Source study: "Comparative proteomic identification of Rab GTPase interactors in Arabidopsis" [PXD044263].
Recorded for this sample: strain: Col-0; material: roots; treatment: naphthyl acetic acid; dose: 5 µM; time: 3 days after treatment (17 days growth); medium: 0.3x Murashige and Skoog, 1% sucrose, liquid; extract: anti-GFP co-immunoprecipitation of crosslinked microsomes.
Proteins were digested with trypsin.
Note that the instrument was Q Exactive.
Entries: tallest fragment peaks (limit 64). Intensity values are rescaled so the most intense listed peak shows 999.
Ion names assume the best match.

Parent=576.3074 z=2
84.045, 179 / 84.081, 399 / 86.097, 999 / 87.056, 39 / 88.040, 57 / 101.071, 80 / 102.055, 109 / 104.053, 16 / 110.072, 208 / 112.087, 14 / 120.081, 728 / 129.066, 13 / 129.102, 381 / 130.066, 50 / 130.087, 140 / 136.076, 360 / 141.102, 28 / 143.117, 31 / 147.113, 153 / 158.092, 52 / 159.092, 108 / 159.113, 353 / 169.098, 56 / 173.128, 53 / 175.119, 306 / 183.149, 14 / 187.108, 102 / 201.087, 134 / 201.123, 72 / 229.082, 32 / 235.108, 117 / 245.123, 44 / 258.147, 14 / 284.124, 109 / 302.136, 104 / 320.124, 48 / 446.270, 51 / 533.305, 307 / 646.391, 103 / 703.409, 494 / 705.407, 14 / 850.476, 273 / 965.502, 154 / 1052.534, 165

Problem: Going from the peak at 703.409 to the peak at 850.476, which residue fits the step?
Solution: They sit 147.067 apart, and that matches phenylalanine (F) (residue mass 147.068).

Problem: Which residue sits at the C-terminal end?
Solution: R = arginine.

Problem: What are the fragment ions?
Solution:
- y(1), 175.119
- y(4), 446.270
- y(5), 533.305
- y(6), 646.391
- y(7), 703.409
- y(8), 850.476
- y(9), 965.502
- y(10), 1052.534
- b(2), 187.108
- b(3), 302.136
- y(1)-NH3, 158.092
- y(2)-NH3, 245.123
- y(5)-H2O++, 258.147
- b(2)-H2O, 169.098
- b(3)-H2O, 284.124
- a(2), 159.113
- int LS-CO, 173.128
- int LS, 201.123
- int DFG, 320.124
- imm L/I, 86.097
- imm D, 88.040
- imm R-NH3, 112.087
- imm F, 120.081

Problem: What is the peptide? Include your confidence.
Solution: VSDFGLSALSR (99%)

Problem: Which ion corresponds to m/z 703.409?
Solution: Ion: y(7). m/z: 703.409. Corresponds to the last 7 residues (GLSALSR), charge 1+.

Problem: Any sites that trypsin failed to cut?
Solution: Missed cleavages: none.